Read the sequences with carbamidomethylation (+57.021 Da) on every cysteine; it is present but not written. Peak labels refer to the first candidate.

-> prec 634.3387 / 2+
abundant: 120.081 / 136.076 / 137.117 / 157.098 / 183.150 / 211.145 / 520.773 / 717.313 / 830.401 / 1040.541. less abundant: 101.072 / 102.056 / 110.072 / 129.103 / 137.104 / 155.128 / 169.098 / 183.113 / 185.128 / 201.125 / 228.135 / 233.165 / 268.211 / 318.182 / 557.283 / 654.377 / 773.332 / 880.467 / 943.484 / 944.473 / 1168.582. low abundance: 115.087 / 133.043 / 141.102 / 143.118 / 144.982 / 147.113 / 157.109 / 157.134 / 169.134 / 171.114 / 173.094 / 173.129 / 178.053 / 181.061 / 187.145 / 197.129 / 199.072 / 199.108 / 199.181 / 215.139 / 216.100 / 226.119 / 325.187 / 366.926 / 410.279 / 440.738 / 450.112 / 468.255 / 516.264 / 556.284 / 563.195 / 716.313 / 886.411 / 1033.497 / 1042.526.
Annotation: y(1) +K(+8) 155.128 | y(2) +I 268.211 | y(4) +CE 557.283 | y(5) +C 717.313 | y(6) +I 830.401 | y(7) +L 943.484 | y(8) +P 1040.541 | y(8)(2+) 520.773 | y(9)(2+) +A 556.284 | y(10) +G 1168.582 | b(2) +VG 157.098 | b(3) +A 228.135 | b(4) +P 325.187 | y(1)-H2O 137.117 | a(2) 129.103 | int(AP-CO) 141.102 | int(AP) 169.098 | int(PL-CO) 183.150 | int(PL) 211.145 | int(GAP) 226.119 | int(CCE) 450.112 | int(ICCE) 563.195 | int(PLICCE) 773.332 | immonium E 102.056 | immonium C(cam) 133.043
Sequence: VGAPLICCEIK(+8) (prob. 99%)
Molecular formula: C48[13C]6H94N12[15N]2O16S2
Calculated mass: 1266.6556 Da
Mass error: +5.7 ppm
Cleavages seen: 9 of 10
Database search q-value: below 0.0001
Observed mass: 1266.663 Da
Order not fixed by the main ion series: C8-E9

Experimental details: SILAC-labeled Huh7.5 cells, biotin labeling, streptavidin pull-down of mixed light/heavy lysates, SDS-PAGE and in-gel trypsin digestion; nanoAcquity C18 60 min gradient, Q Exactive DDA top15 HCD. Conditions of this sample: organism: Homo sapiens; hepatitis C virus; strain: Huh7.5; material: cell lysate streptavidin pull-down; extract: biotinylated proteins, streptavidin enrichment, in-gel trypsin digest. Enzyme used for proteolysis: trypsin. Precursors were fragmented using HCD; instrument: Q Exactive.